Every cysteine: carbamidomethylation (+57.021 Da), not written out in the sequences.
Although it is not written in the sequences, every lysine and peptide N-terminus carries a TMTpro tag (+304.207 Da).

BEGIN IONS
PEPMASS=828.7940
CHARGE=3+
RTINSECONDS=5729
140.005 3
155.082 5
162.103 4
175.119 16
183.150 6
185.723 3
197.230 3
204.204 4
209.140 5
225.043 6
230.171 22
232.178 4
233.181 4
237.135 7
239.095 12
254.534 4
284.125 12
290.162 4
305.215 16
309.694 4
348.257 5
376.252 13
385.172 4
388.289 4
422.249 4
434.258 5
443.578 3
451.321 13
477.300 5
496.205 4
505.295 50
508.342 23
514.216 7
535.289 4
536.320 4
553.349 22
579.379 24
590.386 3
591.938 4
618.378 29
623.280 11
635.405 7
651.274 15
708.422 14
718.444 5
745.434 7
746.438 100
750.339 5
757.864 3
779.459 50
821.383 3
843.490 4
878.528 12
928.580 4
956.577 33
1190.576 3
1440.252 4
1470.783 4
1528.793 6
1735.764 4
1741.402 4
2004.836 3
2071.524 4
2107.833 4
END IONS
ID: AELQPLPGETEHVAEAGK (confident)
Calculated mass: 2483.3517 Da; Mass error: +3.4 ppm; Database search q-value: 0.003
Peak identities: y1 451.321, y2 508.342, y3 579.379, y4 708.422, y5 779.459, y6 878.528, y12 1528.793, b1 376.252, b2 505.295, b3 618.378, b4 746.438, b5 843.490, b6 956.577, a1 348.257, a2 477.300, a3 590.386, a4 718.444, a6 928.580, int(PG) 155.082, int(HV-CO) 209.140, int(HV) 237.135, int(PGE) 284.125, int(PGET) 385.172, int(PGETE) 514.216, int(PGETEH) 651.274, whole tag 305.215

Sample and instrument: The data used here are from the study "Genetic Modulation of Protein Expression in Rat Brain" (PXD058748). The material is from Rattus norvegicus. The digest was prepared with trypsin. The measurements used Orbitrap Fusion as the mass spectrometer and HCD for fragmentation.